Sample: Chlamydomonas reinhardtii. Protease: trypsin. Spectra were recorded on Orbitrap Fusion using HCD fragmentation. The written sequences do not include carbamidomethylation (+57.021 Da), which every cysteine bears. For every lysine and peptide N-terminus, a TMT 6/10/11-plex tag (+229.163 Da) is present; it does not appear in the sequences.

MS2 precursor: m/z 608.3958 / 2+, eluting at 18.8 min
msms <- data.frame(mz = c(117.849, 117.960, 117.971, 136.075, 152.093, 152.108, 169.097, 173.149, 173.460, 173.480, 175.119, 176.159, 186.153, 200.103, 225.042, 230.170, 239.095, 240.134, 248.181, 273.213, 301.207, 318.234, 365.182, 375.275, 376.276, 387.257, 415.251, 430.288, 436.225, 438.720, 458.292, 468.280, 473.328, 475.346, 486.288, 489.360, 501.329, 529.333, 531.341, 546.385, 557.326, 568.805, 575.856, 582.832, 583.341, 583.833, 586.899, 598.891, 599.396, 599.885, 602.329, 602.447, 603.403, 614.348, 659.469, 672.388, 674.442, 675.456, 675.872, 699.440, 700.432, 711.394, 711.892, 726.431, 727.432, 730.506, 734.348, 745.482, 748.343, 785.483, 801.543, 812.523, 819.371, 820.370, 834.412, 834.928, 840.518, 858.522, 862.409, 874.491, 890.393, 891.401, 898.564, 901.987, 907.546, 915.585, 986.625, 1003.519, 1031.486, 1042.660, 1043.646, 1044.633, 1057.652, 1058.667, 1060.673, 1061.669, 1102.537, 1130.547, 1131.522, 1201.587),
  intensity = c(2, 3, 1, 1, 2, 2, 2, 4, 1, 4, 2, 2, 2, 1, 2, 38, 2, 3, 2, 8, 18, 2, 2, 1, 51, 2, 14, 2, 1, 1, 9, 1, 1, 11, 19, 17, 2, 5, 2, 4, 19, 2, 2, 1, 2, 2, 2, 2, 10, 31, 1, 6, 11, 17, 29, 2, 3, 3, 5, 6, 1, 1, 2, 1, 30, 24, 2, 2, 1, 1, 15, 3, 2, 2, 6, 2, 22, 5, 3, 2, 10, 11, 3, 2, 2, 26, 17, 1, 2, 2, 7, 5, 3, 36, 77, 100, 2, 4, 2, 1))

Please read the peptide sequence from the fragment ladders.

The precursor ion (m/z 608.3958, charge 2+) has a neutral mass of 1214.777 Da.

Starting from water plus a proton (19.018), the y series reads from the C-terminus:
y1 376.276: +357.258 = K(+229.16)
y2 489.360: +113.084 = L/I
y3 602.447: +113.087 = L/I
y4 659.469: +57.022 = G
y5 730.506: +71.037 = A
y6 801.543: +71.037 = A
y7 915.585: +114.042 = N
Taking the last y ion from MH+ leaves 300.20 = A with the terminal +229.16

b-ion series, N-terminus onward, starting at 1.007 (a proton):
b1 301.207: +300.200 = A with the terminal +229.16
b2 415.251: +114.044 = N
b3 486.288: +71.037 = A
b4 557.326: +71.038 = A
b5 614.348: +57.022 = G
b6 727.432: +113.084 = L/I
b7 840.518: +113.086 = L/I
Final b -> MH+ less water: 357.26 = K(+229.16)

The peptide that matches is ANAAGLIK, with a calculated mass of 1214.775 Da. Telling L from I takes more than these masses.

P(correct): 0.99
Ions assigned:
m/z 200.103: internal-AAG
m/z 230.170: intact tag
m/z 273.213: a1+
m/z 301.207: b1+
m/z 376.276: y1+
m/z 387.257: a2+
m/z 415.251: b2+
m/z 458.292: y7++
m/z 468.280: b3-H2O+
m/z 486.288: b3+
m/z 489.360: y2+
m/z 529.333: a4+
m/z 557.326: b4+
m/z 599.396: parent-H2O++
m/z 599.885: parent-NH3++
m/z 602.447: y3+
m/z 614.348: b5+
m/z 659.469: y4+
m/z 699.440: a6+
m/z 727.432: b6+
m/z 730.506: y5+
m/z 801.543: y6+
m/z 812.523: a7+
m/z 840.518: b7+
m/z 898.564: y7-NH3+
m/z 915.585: y7+